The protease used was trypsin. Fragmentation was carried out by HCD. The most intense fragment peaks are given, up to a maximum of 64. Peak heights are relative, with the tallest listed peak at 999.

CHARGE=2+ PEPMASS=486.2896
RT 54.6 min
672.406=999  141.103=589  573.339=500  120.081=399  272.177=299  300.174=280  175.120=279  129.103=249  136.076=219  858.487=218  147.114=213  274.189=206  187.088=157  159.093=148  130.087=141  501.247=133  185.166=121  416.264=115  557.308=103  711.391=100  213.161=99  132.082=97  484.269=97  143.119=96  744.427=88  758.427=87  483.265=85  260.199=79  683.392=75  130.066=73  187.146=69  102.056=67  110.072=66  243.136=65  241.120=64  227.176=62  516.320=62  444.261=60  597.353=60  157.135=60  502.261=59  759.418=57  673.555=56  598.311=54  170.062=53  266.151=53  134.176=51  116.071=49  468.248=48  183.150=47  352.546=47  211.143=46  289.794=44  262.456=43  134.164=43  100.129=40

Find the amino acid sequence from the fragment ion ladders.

The precursor m/z of 486.2896 at charge 2+ translates to a neutral mass of 970.565 Da.

The y ladder begins at 19.018 (water plus a proton) and is read from the C-terminus:
y1 175.120: +156.102 = R
y2 274.189: +99.069 = V
y4 516.320: +242.131 = a gap that may be E + L/I, or K + N (this step gives no order)
y5 573.339: +57.019 = G
y6 672.406: +99.067 = V
y7 858.487: +186.081 = W
Beyond the last y ion, up to the whole peptide (MH+): 113.08 = L/I

What the steps support is LWVG[gap 242.131]VR; they leave the rest open. Any L could be I.

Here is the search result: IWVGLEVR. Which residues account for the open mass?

Gap 242.131 -> LE (242.127)
Total: 970.560 Da calculated, 970.565 Da from the precursor.

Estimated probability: 99%
Peak assignments:
  102.056 imm E
  159.093 imm W
  175.120 y1
  272.177 a2
  274.189 y2
  300.174 b2
  516.320 y4
  573.339 y5
  672.406 y6
  858.487 y7